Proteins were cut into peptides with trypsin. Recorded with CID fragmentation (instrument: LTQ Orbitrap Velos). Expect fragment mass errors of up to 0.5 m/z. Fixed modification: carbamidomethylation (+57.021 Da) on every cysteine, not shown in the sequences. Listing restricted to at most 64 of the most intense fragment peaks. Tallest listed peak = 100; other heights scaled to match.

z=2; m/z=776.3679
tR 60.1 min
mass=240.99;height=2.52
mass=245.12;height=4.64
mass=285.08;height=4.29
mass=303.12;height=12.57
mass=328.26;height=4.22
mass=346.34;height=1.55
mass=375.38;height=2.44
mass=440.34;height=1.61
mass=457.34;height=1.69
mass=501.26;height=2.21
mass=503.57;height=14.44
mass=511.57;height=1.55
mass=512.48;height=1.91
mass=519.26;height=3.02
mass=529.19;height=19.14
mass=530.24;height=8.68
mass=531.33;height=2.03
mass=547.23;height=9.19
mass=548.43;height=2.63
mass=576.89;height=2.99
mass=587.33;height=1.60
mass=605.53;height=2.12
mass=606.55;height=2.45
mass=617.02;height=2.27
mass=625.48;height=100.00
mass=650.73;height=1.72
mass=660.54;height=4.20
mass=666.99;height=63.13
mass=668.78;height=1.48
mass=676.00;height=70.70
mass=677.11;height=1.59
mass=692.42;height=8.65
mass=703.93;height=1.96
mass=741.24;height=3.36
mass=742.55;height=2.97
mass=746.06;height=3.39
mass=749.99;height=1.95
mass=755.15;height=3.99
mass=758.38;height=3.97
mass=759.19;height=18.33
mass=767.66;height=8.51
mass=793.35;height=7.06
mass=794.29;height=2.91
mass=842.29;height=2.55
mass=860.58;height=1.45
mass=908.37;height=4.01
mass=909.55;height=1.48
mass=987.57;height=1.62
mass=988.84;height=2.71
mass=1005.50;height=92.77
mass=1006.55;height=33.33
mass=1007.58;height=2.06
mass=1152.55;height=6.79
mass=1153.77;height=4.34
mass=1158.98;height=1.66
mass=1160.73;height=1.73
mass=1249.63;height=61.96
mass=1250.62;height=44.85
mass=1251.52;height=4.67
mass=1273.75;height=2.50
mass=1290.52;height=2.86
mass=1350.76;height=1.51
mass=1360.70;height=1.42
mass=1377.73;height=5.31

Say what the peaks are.
* 375.38 = y3 +LSR
* 692.42 = y6 +STE
* 793.35 = y7 +T
* 908.37 = y8 +D
* 1005.50 = y9 +P
* 503.57 = y9++
* 1152.55 = y10 +F
* 576.89 = y10++
* 1249.63 = y11 +P
* 625.48 = y11++
* 676.00 = y12++ +T
* 303.12 = b3 +SNT
* 547.23 = b5 +PF
* 759.19 = b7 +PD
* 1290.52 = b12
* 1377.73 = b13 +S
* 245.12 = y2-NH3
* 666.99 = y12-H2O++
* 285.08 = b3-H2O
* 529.19 = b5-H2O
* 741.24 = b7-H2O
* 842.29 = b8-H2O
* 519.26 = a5
* 767.66 = prec-H2O++
* 548.43 = b5 13C
* 794.29 = y7 13C
* 909.55 = y8 13C
* 1006.55 = y9 13C
* 1250.62 = y11 13C

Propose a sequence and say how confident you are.
SNTPFPDTSTELSR
Reliability: almost certain

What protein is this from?
Uncharacterized protein (MXAN_4860, Q1D2V4), residues 243 to 256.

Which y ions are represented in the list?
y3, y6, y7, y8, y9, y10, y11 and y12.

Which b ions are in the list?
b3, b5, b7, b12 and b13.